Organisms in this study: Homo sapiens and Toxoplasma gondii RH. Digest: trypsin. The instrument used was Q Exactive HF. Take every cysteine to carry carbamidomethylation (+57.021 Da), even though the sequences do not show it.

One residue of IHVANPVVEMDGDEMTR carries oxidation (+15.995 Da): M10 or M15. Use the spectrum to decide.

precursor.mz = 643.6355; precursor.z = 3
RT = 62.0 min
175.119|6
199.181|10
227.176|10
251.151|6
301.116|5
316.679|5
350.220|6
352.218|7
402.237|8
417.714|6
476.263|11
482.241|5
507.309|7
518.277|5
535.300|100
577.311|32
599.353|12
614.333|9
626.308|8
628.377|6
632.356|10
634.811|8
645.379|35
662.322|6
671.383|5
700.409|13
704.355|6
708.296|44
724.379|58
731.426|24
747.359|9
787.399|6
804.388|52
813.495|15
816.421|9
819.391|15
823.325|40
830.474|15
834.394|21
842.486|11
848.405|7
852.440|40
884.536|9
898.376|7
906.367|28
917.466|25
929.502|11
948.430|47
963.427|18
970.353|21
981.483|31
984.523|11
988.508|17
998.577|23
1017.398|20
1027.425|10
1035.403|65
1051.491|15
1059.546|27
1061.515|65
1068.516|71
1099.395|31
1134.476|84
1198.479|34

y6 at 708.296 and y7 at 823.325: consistent with M10, not with M15. M10 is the modified position, so the peptide reads IHVANPVVEM(ox)DGDEMTR.

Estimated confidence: secure
Labelled peaks:
175.12	y1
251.15	b2
316.68	b6(2+)
350.22	b3
507.31	a5
518.28	b5-17
535.30	b5
614.33	b6-18
632.36	b6
708.30	y6
731.43	b7
823.33	y7
830.47	b8
906.37	y8-64
970.35	y8
1035.40	y9-64
1099.40	y9
1134.48	y10-64
1198.48	y10